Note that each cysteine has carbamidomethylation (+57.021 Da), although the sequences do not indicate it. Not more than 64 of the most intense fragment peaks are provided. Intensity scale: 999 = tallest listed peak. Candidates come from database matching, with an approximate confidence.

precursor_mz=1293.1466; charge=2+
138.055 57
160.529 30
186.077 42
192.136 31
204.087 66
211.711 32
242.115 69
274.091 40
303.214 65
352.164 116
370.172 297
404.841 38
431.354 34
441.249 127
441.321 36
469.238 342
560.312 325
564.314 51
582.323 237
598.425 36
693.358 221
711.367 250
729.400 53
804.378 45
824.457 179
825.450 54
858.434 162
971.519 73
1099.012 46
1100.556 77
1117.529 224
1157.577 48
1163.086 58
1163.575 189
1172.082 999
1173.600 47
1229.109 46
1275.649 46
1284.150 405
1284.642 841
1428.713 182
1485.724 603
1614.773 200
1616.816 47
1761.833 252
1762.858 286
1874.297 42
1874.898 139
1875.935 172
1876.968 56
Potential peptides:
1) ELPGSQVIFEGPTLGQQEDQERK (confidence 0.90)
Chemical formula: C111H177N31O40
Mass error: +0.7 ppm
Intensity explained: 78%
Taxon: Homo sapiens
Observed mass: 2584.279 Da
Residues whose order the peaks leave open: E1-L2, P3-V7, P12-L14, G15-Q17, E18-D19, Q20-E21, R22-K23
Interpreted peaks: 242.115 PGS internal | 303.214 y2 | 370.172 PGSQ internal | 469.238 PGSQV internal | 560.312 y4 | 582.323 PGSQVI internal | 693.358 b7-H2O | 711.367 b7 | 804.378 y6 | 824.457 b8 | 971.519 b9 | 1100.556 b10 | 1117.529 y9 | 1157.577 b11 | 1163.086 y21-H2O(2+) | 1163.575 y21-NH3(2+) | 1172.082 y21(2+) | 1284.150 prec-H2O(2+) | 1284.642 prec-NH3(2+) | 1428.713 y12 | 1485.724 y13 | 1614.773 y14 | 1761.833 y15 | 1874.898 y16

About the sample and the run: Taxon: Homo sapiens. Sample conditions: method: Q Exactive, LC-MS/MS. The protein sample was treated with trypsin for digestion. Precursor fragmentation: HCD.